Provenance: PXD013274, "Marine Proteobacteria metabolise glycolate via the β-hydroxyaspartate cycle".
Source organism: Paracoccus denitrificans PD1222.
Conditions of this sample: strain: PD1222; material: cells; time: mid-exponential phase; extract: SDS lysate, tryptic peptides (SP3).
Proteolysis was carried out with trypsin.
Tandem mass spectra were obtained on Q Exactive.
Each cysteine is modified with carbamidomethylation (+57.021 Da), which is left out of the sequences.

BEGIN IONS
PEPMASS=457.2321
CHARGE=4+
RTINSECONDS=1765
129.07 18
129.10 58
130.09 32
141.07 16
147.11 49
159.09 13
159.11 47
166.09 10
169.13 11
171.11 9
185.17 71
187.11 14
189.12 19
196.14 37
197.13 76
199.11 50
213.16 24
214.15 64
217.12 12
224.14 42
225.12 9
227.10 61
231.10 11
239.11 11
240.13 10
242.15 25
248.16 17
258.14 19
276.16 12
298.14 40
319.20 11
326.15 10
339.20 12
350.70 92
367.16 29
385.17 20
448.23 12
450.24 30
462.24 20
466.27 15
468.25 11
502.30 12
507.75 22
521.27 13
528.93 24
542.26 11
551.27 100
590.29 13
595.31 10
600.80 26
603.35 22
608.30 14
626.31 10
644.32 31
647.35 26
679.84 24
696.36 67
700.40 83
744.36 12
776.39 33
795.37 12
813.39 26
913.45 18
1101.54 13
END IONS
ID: QLPEASVSTHEGKWEK, high
Modified residues: none | Calculated mass: 1824.9006 Da | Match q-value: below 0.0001 | Species: Paracoccus denitrificans | Residues the ladder does not order: Q1-L2, G12-K13
Identified fragments:
147.11	y1
276.16	y2
462.24	y3
647.35	y5
776.39	y6
507.75	y8(2+)
1101.54	y9
551.27	y9(2+)
600.80	y10(2+)
644.32	y11(2+)
679.84	y12(2+)
744.36	y13(2+)
528.93	y14(3+)
242.15	b2
339.20	b3
468.25	b4
626.31	b6
913.45	b9
590.29	b11(2+)
129.10	y1-18
130.09	y1-17
258.14	y2-18
448.23	y7-18(2+)
542.26	y9-18(2+)
224.14	b2-18
225.12	b2-17
450.24	b4-18
521.27	b5-18
608.30	b6-18
214.15	a2
159.11	internal-SV-28
187.11	internal-SV
199.11	internal-PE-28
227.10	internal-PE
239.11	internal-TH
298.14	internal-PEA
326.15	internal-STH
385.17	internal-PEAS
159.09	imm W